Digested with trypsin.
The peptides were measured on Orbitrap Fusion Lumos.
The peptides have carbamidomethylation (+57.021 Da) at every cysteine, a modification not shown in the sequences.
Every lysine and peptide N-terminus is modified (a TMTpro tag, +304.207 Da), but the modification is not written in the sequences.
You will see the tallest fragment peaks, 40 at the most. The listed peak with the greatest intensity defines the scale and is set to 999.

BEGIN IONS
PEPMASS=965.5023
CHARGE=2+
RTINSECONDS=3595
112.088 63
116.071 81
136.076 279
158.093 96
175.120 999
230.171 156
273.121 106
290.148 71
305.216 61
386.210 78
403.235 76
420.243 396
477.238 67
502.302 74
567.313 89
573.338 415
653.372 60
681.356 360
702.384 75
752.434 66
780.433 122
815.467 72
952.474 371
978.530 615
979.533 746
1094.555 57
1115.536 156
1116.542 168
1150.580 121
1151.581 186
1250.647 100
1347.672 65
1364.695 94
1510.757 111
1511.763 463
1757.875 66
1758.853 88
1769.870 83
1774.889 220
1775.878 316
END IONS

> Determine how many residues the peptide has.
Number of residues: 14.

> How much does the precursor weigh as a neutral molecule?
1928.990 Da, obtained as 2 × (m/z − 1.00728).

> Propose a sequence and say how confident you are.
DFNVGDYIEAVLDR
Estimated probability: 99%
Other candidates: -

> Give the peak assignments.
112.088: R-NH3 immonium
136.076: Y immonium
158.093: y1-NH3+
175.120: y1+
273.121: y2-NH3+
290.148: y2+
305.216: tag ion
386.210: y3-NH3+
403.235: y3+
420.243: b1+
477.238: int YIEA
502.302: y4+
567.313: b2+
573.338: y5+
681.356: b3+
702.384: y6+
752.434: a4+
780.433: b4+
815.467: y7+
952.474: b6+
978.530: y8+
979.533: y8+ isotope
1115.536: b7+
1116.542: b7+ isotope
1150.580: y10+
1510.757: y13+

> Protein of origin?
Glycogen phosphorylase, brain form (Pygb, Q8CI94), residues 257 to 270.